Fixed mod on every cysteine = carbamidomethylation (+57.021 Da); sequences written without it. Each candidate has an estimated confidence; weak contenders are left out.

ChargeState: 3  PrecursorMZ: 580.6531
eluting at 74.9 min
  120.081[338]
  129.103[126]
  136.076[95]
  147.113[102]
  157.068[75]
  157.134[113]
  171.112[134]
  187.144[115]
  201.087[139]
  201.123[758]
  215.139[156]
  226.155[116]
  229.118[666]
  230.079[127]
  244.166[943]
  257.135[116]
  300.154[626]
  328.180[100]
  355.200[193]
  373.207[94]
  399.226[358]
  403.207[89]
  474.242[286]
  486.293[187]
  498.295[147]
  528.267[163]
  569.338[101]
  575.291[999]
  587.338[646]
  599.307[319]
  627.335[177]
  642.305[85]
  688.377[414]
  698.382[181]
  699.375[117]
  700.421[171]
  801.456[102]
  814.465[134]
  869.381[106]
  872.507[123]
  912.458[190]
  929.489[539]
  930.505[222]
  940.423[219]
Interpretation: VEAVVEAIDNITLEPK
Estimated confidence: 99%
Competing matches: none in contention
Modified residues: none
Bonds covered: 14 of 15
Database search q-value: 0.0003
Residues the ladder does not order: V1-E2
Assigned peaks: y1-H2O+ (129.103) | y1+ (147.113) | internal AV (171.112) | internal IT-CO (187.144) | internal EA (201.087) | a2+ (201.123) | internal IT (215.139) | y2-H2O+ (226.155) | b2+ (229.118) | internal DN (230.079) | y2+ (244.166) | b3+ (300.154) | y3-H2O+ (355.200) | y3+ (373.207) | b4+ (399.226) | y4+ (486.293) | b5+ (498.295) | y5-H2O+ (569.338) | y5+ (587.338) | b6+ (627.335) | b7+ (698.382) | y6+ (700.421) | y7+ (814.465) | y8-NH3+ (912.458) | y8+ (929.489)

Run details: The study covers Lathyrus oleraceus and Aspergillus oryzae RIB40. Enzyme: trypsin. Acquired on Orbitrap Exploris 480.